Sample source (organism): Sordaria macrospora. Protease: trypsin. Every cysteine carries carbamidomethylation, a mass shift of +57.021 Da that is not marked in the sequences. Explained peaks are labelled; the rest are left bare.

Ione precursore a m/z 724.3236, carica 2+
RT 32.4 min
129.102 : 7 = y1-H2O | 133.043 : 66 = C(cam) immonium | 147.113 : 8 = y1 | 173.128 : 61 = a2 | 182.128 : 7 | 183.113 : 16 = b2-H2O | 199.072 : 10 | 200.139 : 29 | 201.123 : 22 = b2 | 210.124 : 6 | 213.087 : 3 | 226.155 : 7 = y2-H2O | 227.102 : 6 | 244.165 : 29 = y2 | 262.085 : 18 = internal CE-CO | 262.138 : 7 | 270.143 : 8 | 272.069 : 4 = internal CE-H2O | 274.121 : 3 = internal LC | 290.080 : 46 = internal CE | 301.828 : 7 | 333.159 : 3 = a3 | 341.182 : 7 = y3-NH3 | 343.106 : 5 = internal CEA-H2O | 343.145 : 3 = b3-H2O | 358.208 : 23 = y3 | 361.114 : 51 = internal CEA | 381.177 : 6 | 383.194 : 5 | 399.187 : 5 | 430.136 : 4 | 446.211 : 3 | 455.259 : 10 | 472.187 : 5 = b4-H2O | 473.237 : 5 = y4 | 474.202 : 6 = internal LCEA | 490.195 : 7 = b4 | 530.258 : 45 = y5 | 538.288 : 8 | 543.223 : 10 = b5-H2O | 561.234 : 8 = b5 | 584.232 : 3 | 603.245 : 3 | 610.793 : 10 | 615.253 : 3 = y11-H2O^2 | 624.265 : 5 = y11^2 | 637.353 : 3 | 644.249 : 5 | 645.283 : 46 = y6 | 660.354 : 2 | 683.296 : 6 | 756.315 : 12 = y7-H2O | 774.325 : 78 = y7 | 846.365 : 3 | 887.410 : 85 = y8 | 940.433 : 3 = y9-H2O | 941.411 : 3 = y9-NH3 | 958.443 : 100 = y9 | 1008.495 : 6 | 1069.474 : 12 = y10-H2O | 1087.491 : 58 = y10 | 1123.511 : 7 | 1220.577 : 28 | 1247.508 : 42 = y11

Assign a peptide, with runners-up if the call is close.
SLCEALEDGDNPK
Confidence in the match: 99%
Close rivals: -

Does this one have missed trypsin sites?
Missed cleavages: none.

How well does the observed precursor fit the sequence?
Error +2.1 ppm vs. calculated m/z 724.3221.